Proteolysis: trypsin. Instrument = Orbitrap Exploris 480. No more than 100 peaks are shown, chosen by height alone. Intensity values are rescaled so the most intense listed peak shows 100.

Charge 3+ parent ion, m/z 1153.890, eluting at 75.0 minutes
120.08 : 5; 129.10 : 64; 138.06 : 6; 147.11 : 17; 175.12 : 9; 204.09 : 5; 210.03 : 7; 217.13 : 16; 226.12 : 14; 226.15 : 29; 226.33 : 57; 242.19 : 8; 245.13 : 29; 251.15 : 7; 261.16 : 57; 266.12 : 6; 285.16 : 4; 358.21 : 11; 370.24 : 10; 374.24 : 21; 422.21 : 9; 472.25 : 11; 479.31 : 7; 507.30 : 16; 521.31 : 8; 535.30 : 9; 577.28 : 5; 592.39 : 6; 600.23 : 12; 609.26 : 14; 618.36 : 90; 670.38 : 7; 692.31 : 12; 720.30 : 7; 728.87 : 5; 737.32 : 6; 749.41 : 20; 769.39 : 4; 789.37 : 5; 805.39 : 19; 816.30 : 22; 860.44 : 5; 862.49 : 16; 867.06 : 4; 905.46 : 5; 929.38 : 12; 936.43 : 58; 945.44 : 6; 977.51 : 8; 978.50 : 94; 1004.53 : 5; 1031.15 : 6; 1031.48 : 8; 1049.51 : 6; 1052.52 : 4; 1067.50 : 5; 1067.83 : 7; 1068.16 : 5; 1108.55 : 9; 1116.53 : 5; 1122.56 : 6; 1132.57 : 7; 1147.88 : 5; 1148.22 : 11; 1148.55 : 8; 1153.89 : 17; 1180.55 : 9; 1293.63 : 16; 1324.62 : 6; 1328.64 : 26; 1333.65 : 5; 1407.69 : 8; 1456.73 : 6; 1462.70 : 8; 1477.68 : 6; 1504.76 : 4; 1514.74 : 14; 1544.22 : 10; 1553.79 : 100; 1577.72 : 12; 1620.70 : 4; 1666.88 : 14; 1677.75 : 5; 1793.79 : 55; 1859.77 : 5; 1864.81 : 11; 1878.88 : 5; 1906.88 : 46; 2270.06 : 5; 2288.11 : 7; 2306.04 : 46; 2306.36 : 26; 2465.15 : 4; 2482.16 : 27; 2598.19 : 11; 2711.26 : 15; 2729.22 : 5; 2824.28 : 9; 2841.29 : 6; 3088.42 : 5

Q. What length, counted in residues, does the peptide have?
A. Length: 30 residues.

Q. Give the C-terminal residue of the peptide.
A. That is lysine (K).

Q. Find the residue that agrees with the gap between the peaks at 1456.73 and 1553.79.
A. Delta = 97.06; match: proline (P) (residue mass 97.05).

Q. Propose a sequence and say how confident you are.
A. IKQHLENDPGSNEDTDIPKGYMDLMPFINK (0.99)

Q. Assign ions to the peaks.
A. 120.08: F immonium, 129.10: y1-H2O, 147.11: y1, 217.13: int. PF-CO, 226.15: int. PK, 242.19: b2, 245.13: int. PF, 251.15: int. HL, 261.16: y2, 266.12: int. QH, 358.21: int. PFI, 370.24: b3, 374.24: y3, 472.25: int. PFIN, 479.31: a4, 507.30: b4, 521.31: y4, 577.28: int. PKGYM, 600.23: int. PGSNED, 618.36: y5, 692.31: int. PKGYMD, 728.87: y12(2+), 862.49: y7, 977.51: y8, 978.50: b8, 1108.55: y9, 1132.57: b10, 1147.88: precursor-H2O(3+), 1148.22: precursor-H2O(3+)+i, 1148.55: precursor-H2O(3+)+2i, 1153.89: precursor(3+), 1328.64: y11, 1333.65: b12, 1456.73: y12, 1462.70: b13, 1553.79: y13, 1577.72: b14, 1666.88: y14, 1793.79: b16, 1878.88: a17, 1906.88: b17, 2465.15: b22-H2O, 2482.16: y22, 2598.19: b23, 2711.26: b24, 2824.28: b25-H2O

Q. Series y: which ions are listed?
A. y1, y2, y3, y4, y5, y7, y8, y9, y11, y12, y13, y14 and y22.